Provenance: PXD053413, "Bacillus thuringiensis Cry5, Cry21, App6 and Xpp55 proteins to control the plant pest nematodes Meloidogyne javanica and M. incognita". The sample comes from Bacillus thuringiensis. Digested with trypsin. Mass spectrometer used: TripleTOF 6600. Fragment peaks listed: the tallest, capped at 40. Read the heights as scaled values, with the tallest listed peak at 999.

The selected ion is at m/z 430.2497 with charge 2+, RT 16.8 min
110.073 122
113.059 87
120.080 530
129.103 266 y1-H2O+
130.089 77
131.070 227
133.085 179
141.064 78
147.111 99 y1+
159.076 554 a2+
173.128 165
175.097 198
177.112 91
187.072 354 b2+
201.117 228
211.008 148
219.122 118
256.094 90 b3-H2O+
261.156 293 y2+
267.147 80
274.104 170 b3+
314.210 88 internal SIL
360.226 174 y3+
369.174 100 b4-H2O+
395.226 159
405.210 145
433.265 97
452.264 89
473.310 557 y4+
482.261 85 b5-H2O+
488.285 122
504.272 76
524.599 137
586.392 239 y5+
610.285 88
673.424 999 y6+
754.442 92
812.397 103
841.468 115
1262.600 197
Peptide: DASILVNK
Confidence in the match: confident, 99%
Modified residues: none
Monoisotopic mass: 858.4811 Da
Error: +4.4 ppm
Explained intensity: 52%
Bond coverage: 6 of 7
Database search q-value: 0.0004
From protein: Alkyl hydroperoxide reductase C (ahpC, A0A0G3E4I3)
Position in protein: 144-151
Order taken from the database: D1-A2